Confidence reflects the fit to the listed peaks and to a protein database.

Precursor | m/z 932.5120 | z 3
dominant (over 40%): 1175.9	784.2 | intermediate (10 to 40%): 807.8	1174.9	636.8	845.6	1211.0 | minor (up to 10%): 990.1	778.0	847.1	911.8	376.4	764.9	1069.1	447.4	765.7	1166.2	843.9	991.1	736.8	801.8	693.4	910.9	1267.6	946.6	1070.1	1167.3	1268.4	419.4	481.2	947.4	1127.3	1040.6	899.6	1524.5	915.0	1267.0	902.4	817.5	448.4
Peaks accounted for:
  784.2 y18^3+
  807.8 y19^3+
  1174.9 y6
  636.8 y7^2+
  845.6 y20^3+
  1211.0 y19^2+ or b21^2+
  990.1 y14^2+
  1069.1 y16^2+
  447.4 b4
  1166.2 y18-18^2+
  736.8 y9^2+
  946.6 y13^2+
  419.4 a4
  481.2 y4^2+
  1040.6 y15^2+
  817.5 b8
  448.4 b4 iso1
Top candidate: VYLAPDGTSAEYGSIPVDINK[TMT6plex]K[TMT6plex] (prob. 0.99)
Formula: C121[13C]8H205N27[15N]2O39; Share of listed intensity explained: 57%; Backbone bonds with an ion: 11 of 21; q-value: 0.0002; Neutral mass: 2794.514 Da

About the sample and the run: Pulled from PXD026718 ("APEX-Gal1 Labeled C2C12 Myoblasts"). The sample was taken from Mus musculus. Recorded for this sample: strain: C2C12; material: myoblast cells; treatment: APEX-galectin-1 proximity labeling; extract: streptavidin enrichment of biotinylated proteins. The digest was prepared with trypsin. Precursors were fragmented using CID; instrument: Orbitrap Fusion. Fragment masses are of low resolution, good to about 0.5 m/z.